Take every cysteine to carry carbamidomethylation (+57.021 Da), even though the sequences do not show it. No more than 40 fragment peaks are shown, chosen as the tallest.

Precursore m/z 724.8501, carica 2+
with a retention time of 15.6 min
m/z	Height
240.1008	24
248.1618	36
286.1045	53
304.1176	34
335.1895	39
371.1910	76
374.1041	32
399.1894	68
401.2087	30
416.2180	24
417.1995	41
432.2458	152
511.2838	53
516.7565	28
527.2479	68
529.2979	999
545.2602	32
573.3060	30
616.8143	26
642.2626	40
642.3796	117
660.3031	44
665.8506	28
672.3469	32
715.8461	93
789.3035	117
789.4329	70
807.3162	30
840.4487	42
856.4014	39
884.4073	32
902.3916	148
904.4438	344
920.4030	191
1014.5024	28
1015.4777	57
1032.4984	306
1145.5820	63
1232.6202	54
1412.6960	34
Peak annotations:
y5 529.2979
y8 904.4438
y9 1032.4984
b8 920.4030
y4 432.2458
b8-H2O 902.3916
y6 642.3796
b7-H2O 789.3035
prec-H2O^2+ 715.8461
y7 789.4329
b5-H2O 527.2479
b4-H2O 399.1894
y10 1145.5820
y9-NH3 1015.4777
y11 1232.6202
b3-H2O 286.1045
y5-H2O 511.2838
y8-CH4SO 840.4487
b4 417.1995
b6-H2O 642.2626
y3 335.1895
b8-CH4SO 856.4014
y2 248.1618
b3 304.1176
b5 545.2602
y10^2+ 573.3060
b7 807.3162
y9^2+ 516.7565
y9-H2O 1014.5024
y11^2+ 616.8143
Leading candidate: ESSLQDM[+15.9949]LPPSTK (prob. 0.99)
Modifications: oxidation on M7 | Elemental formula: C60H101N15O24S | Share of listed intensity explained: 90% | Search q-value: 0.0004 | Order not fixed by the main ion series: E1-S2, T12-K13

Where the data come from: Digestion protease: trypsin. The mass spectrometer was TripleTOF 5600.